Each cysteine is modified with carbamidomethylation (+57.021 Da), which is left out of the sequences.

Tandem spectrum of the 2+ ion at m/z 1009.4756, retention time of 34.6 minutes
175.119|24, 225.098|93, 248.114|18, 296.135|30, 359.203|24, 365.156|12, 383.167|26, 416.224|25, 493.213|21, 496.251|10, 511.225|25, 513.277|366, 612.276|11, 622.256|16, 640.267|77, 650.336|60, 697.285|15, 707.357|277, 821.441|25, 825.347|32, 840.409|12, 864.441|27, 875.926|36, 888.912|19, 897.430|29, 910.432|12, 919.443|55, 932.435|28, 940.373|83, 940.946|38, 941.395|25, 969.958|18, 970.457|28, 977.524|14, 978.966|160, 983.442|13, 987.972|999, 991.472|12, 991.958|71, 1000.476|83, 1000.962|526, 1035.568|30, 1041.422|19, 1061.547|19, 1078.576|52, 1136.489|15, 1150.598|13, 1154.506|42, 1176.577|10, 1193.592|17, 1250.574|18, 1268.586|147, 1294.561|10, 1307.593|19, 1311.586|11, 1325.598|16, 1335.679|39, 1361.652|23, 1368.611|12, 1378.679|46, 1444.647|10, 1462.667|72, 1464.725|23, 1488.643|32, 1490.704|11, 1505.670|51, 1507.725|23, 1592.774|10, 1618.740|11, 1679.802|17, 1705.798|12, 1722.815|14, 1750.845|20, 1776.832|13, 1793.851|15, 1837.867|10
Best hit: HSASQEGQDTIR[Deamidated]GHPGPSR
Conf.: good, 90%
Not ruled out: none in contention
Modified residues: citrullination on R12
Chemical formula: C81H128N30O31
Monoisotopic mass: 2016.9362 Da
Mass error: +0.2 ppm
Cleavages seen: 17 of 18
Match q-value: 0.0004
Measured neutral mass: 2016.937 Da
Peak annotations: 175.12 [y1 +R], 359.20 [y3 +PS], 416.22 [y4 +G], 513.28 [y5 +P], 650.34 [y6 +H], 707.36 [y7 +G], 864.44 [y8 +R[Deamidated]], 977.52 [y9 +I], 1078.58 [y10 +T], 1193.59 [y11 +D], 1378.68 [y13 +GQ], 1507.73 [y14 +E], 1722.82 [y16 +SQ], 1793.85 [y17 +A], 897.43 [y17 2+], 940.95 [y18 2+ +S], 225.10 [b2 +HS], 296.14 [b3 +A], 383.17 [b4 +S], 511.23 [b5 +Q], 640.27 [b6 +E], 697.29 [b7 +G], 825.35 [b8 +Q], 940.37 [b9 +D], 1041.42 [b10 +T], 1154.51 [b11 +I], 1311.59 [b12 +R[Deamidated]], 1368.61 [b13 +G], 1505.67 [b14 +H], 496.25 [y5-NH3], 1061.55 [y10-NH3], 1176.58 [y11-NH3], 1361.65 [y13-NH3], 1490.70 [y14-NH3], 1618.74 [y15-NH3], 1705.80 [y16-NH3], 1776.83 [y17-NH3], 888.91 [y17-NH3 2+], 932.44 [y18-NH3 2+], 365.16 [b4-H2O], 493.21 [b5-H2O], 622.26 [b6-H2O], 1136.49 [b11-H2O], 1294.56 [b12-NH3], 1488.64 [b14-NH3], 612.28 [a6], 1000.48 [p-H2O 2+], 1000.96 [p-NH3 2+]

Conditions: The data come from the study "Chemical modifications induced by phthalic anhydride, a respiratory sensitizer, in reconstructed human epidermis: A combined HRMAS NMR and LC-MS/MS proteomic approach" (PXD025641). The sample comes from Homo sapiens. Recorded for this sample: material: reconstructed human epidermis. Proteolysis: trypsin. Data acquired on Q Exactive HF.